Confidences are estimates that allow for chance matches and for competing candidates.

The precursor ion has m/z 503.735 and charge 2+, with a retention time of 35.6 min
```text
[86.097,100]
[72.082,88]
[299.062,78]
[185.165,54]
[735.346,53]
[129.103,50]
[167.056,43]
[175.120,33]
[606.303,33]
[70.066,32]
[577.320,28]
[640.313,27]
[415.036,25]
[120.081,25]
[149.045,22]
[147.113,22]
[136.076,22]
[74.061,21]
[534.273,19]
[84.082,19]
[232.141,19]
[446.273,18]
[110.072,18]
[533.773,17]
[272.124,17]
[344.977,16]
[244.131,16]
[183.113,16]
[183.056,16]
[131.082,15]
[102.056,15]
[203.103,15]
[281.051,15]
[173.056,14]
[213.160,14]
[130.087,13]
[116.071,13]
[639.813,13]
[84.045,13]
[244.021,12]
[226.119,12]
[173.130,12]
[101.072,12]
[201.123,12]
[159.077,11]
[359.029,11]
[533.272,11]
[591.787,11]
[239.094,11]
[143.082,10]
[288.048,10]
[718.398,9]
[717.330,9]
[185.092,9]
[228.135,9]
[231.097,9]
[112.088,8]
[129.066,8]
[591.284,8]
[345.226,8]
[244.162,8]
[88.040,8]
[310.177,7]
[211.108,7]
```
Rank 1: DGVEC[Carbamidomethyl]TLGR
Certainty: 99%
PTMs: carbamidomethylation on C5 | Calculated monoisotopic mass: 1005.4549 Da | Share of listed intensity explained: 35% | Source protein: Plastid lipid-associated protein/fibrillin conserved domain-containing protein (Esi_0033_0059, D7FXJ9) | Position in protein: 118-126 | Measured neutral mass: 1005.455 Da | Order not fixed by the main ion series: D1-G2
Annotated peaks: y1 at 175.120, y2 at 232.141, y3 at 345.226, y4 at 446.273, y5 at 606.303, y6 at 735.346, b2 at 173.056, b3 at 272.124, y6-H2O at 717.330, a1 at 88.040, a3 at 244.131, V immonium at 72.082, T immonium at 74.061, E-H2O immonium at 84.045, L/I immonium at 86.097, E immonium at 102.056, R-NH3 immonium at 112.088

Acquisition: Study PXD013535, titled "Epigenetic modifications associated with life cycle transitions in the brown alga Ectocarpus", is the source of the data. Sample from Ectocarpus siliculosus. Sample conditions: strain: Ec32; material: histones from isolated nuclei; extract: acid-extracted histones, SDS-PAGE gel band, protease digest. The peptides result from digestion with trypsin. For these measurements the instrument was Q Exactive HF-X and fragmentation was done by HCD.